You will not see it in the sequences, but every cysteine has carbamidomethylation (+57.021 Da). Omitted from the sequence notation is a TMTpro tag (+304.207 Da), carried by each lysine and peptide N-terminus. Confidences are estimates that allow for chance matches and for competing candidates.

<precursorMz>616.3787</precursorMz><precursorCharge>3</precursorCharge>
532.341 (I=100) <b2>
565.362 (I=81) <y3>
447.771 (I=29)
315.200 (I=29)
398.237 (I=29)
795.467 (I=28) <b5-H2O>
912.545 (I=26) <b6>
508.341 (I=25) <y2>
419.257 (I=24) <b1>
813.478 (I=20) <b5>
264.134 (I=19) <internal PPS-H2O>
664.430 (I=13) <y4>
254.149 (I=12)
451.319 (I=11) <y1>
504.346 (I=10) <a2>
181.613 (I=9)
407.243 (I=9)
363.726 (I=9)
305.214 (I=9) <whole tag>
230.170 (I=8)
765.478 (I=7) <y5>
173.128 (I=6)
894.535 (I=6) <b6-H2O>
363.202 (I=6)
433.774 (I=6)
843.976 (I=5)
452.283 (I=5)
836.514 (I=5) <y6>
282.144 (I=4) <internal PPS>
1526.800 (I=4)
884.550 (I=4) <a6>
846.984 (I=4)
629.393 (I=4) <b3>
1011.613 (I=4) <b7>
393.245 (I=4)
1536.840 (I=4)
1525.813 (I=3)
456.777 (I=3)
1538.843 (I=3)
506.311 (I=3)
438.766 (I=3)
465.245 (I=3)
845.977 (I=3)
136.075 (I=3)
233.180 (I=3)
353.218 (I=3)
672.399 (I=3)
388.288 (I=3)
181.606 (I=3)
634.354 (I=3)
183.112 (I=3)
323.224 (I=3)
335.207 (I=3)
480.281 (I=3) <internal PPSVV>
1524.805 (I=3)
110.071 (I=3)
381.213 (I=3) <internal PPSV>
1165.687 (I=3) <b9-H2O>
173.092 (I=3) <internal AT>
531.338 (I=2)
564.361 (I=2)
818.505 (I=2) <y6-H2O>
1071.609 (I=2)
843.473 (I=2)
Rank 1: NLPPSVVATVGGK (99%)
Calculated monoisotopic mass: 1846.1173 Da
Precursor error: -1.7 ppm
Bonds covered: 11 of 12
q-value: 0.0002
Source protein: Poly(A) polymerase gamma (PAPOLG, Q9BWT3)
Protein positions: 83-95
Measured neutral mass: 1846.114 Da
Residues whose order the peaks leave open: P4-S5

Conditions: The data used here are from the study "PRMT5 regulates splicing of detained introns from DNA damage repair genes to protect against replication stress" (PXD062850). Sample species: Homo sapiens. The sample: material: Merkel cell carcinoma cells. Proteolysis was carried out with trypsin. Mass spectrometer: Orbitrap Eclipse. Fragmentation method: HCD.